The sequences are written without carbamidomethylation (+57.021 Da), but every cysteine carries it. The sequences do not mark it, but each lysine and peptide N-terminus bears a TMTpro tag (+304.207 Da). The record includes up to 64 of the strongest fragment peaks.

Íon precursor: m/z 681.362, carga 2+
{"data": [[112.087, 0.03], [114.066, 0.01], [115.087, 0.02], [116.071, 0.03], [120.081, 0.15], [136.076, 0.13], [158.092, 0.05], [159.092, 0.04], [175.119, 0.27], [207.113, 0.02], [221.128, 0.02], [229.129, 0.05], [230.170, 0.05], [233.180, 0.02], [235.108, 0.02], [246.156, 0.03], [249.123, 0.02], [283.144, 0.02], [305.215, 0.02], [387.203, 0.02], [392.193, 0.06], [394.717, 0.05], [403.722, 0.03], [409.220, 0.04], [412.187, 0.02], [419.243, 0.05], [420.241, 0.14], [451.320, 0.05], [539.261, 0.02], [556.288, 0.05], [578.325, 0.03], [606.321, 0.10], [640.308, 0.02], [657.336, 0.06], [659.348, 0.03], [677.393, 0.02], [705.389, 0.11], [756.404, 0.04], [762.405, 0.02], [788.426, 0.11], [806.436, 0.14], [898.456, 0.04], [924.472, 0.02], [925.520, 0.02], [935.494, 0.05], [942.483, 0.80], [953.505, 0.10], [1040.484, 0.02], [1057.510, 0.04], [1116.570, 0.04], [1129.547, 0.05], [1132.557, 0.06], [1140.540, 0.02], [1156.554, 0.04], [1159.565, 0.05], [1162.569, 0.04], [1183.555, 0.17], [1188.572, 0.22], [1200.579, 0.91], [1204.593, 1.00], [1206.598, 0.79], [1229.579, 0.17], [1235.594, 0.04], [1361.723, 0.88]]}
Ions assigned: y1 +R 175.119; y2 +A 246.156; y3 +Y 409.220; y4 +F 556.288; y5 +T 657.336; y6 +V 756.404; y7 +W 942.483; b1 +D 420.241; b2 +W 606.321; b3 +V 705.389; b4 +T 806.436; b5 +F 953.505; b6 +Y 1116.570; y1-NH3 158.092; y2-NH3 229.129; y3-NH3 392.193; y4-NH3 539.261; y5-NH3 640.308; y7-H2O 924.472; b4-H2O 788.426; b5-H2O 935.494; a2 578.325; a3 677.393; precursor 1361.723; internal WVT 387.203; internal TFY 412.187; imm(R-NH3) 112.087; imm(F) 120.081; imm(Y) 136.076; imm(W) 159.092; intact tag 305.215
Match: DWVTFYAR, confident
PTMs: only the fixed ones
Chemical formula: C59[13C]7H93N13[15N]2O16
Monoisotopic mass: 1360.7100 Da
Backbone bonds with an ion: 7 of 7
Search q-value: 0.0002
Organism: Rattus norvegicus
Measured neutral mass: 1360.709 Da
Order taken from the database: none

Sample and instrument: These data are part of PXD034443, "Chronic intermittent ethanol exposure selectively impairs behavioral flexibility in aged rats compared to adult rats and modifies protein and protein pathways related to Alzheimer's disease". Sample from Rattus norvegicus. The sample: material: hippocampus; time: young adult (8 weeks old at start); tmt mix: ethanol gavage and water gavage rats; fraction: 10. Protein digestion was performed with trypsin. Instrument used: Q Exactive HF.